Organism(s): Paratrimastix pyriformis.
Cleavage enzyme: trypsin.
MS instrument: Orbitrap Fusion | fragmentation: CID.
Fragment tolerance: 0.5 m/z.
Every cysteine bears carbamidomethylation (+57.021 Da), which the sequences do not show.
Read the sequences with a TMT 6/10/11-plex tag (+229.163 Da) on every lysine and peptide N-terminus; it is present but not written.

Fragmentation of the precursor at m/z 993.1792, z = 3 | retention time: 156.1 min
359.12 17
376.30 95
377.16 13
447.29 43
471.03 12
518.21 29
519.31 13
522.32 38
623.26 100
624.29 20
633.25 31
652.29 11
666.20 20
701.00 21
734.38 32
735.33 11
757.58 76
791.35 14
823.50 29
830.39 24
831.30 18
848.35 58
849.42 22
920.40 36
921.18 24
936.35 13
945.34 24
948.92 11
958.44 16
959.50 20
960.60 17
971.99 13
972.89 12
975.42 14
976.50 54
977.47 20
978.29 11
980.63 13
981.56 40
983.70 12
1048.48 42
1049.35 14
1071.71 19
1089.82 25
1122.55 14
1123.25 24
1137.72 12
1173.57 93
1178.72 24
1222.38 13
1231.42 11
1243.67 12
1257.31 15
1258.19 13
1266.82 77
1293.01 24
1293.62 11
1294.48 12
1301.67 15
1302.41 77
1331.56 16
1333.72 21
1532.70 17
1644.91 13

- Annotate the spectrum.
  b3	623.26
y1	376.30
b19^2+	1173.57
b12-18^2+	757.58
y6	848.35
y7	976.50
y2	447.29
b8	1048.48
b2	522.32
b6	920.40
y5	734.38
y4	633.25
y3	518.21
y6-18	830.39
y6 isotope	849.42
y10	1333.72
b11-18^2+	701.00
b3 isotope	624.29
y7-17	959.50
y7 isotope	977.47
b1	359.12
b10	1331.56
y7-18	958.44
b21-18^2+	1257.31
b8 isotope	1049.35
b5	791.35
b18^2+	1122.55
b13	1644.91
y3 isotope	519.31
y1 isotope	377.16
y5 isotope	735.33

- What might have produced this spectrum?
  {"EYTPAEAGPWSLLDELQNTDAAK": "99%"}